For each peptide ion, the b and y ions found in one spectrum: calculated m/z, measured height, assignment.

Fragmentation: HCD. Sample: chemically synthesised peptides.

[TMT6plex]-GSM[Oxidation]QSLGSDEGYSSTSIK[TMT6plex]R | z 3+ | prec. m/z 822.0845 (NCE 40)
<175.119, 92> [y1]
<266.692, 7> [y2^2+]
<287.192, 27> [b1]
<323.234, 6> [y3^2+]
<366.750, 17> [y4^2+]
<374.224, 37> [b2]
<417.274, 10> [y5^2+]
<460.790, 16> [y6^2+]
<504.306, 21> [y7^2+]
<521.259, 20> [b3]
<532.377, 7> [y2]
<585.838, 10> [y8^2+]
<614.348, 59> [y9^2+]
<649.318, 12> [b4]
<678.870, 100> [y10^2+]
<732.493, 14> [y4]
<779.899, 9> [y12^2+]
<808.410, 32> [y13^2+]
<833.541, 18> [y5]
<849.434, 9> [b6]
<864.952, 19> [y14^2+]
<906.455, 6> [b7]
<908.468, 21> [y15^2+]
<920.573, 26> [y6]
<972.497, 21> [y16^2+]
<1007.605, 53> [y7]
<1108.514, 10> [b9]
<1145.567, 13> [b18^2+]
<1170.668, 18> [y8]
<1227.689, 44> [y9]
<1356.732, 23> [y10]
<1471.759, 10> [y11]
<1558.791, 11> [y12]
<1615.812, 23> [y13]
<1728.897, 8> [y14]

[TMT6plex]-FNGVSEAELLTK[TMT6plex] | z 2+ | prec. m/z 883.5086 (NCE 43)
<376.276, 100> [y1]
<377.239, 80> [b1]
<477.323, 73> [y2]
<491.282, 60> [b2]
<548.303, 77> [b3]
<590.407, 34> [y3]
<647.371, 45> [b4]
<703.492, 20> [y4]
<734.403, 24> [b5]
<832.534, 8> [y5]
<863.446, 39> [b6]
<903.571, 10> [y6]
<934.483, 27> [b7]
<1032.614, 3> [y7]
<1063.526, 51> [b8]
<1119.646, 9> [y8]
<1176.610, 15> [b9]
<1275.736, 2> [y10]
<1289.694, 5> [b10]
<1389.779, 2> [y11]

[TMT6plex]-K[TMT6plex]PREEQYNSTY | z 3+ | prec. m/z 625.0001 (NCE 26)
<182.081, 95> [y1]
<283.129, 54> [y2]
<294.218, 5> [b1^2+]
<370.161, 6> [y3]
<420.795, 3> [b3^2+]
<485.316, 3> [b4^2+]
<549.837, 11> [b5^2+]
<587.428, 5> [b1]
<613.867, 16> [b6^2+]
<695.398, 25> [b7^2+]
<752.420, 86> [b8^2+]
<795.936, 100> [b9^2+]
<846.459, 78> [b10^2+]

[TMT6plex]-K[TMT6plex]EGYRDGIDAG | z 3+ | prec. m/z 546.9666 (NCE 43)
<147.076, 100> [y2]
<262.103, 17> [y3]
<294.218, 46> [b1^2+]
<358.739, 75> [b2^2+]
<387.250, 71> [b3^2+]
<468.781, 100> [b4^2+]
<546.832, 25> [b5^2+]
<587.428, 8> [b1]
<604.345, 25> [b6^2+]
<632.856, 75> [b7^2+]
<689.398, 12> [b8^2+]
<703.337, 8> [y7]
<716.471, 4> [b2]
<746.912, 33> [b9^2+]
<782.430, 4> [b10^2+]
<866.400, 8> [y8]
<923.422, 46> [y9]
<1052.464, 25> [y10]

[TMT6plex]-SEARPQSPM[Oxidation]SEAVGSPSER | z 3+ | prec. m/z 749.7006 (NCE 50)
<175.119, 100> [y1]
<304.162, 8> [y2]
<317.202, 27> [b1]
<337.195, 16> [b4^2+]
<385.722, 7> [b5^2+]
<391.194, 4> [y3]
<446.245, 74> [b2]
<449.751, 9> [b6^2+]
<488.246, 37> [y4]
<493.267, 12> [b7^2+]
<517.282, 36> [b3]
<541.793, 2> [b8^2+]
<575.278, 12> [y5]
<632.300, 35> [y6]
<673.383, 7> [b4]
<723.348, 7> [b11^2+]
<731.368, 16> [y7]
<770.436, 7> [b5]
<802.405, 35> [y8]
<898.494, 3> [b6]
<931.448, 24> [y9]
<1018.480, 20> [y10]